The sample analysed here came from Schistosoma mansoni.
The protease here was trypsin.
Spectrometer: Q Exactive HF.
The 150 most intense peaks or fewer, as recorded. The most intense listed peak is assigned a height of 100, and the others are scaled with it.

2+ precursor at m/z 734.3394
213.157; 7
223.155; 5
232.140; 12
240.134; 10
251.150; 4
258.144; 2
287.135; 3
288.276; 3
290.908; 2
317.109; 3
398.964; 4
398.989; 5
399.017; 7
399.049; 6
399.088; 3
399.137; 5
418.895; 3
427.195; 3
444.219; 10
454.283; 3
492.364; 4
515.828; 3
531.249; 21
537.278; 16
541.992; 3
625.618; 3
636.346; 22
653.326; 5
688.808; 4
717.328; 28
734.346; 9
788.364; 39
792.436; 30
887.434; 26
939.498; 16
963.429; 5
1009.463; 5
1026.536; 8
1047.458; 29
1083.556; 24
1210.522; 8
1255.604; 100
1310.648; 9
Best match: GSIYC[+57.0215]VAWSPDGR - 0.99
Mods: carbamidomethylation on C5
Elemental formula: C64H94N18O20S
Calculated mass: 1466.6612 Da
Bond coverage: 8 of 12
Taxon: Schistosoma mansoni
Measured neutral mass: 1466.664 Da
Fragment assignments:
y2 232.140
b3-H2O 240.134
b3 258.144
y4-NH3 427.195
y4 444.219
y5 531.249
y6 717.328
y7 788.364
y8 887.434
y9 1047.458
y10 1210.522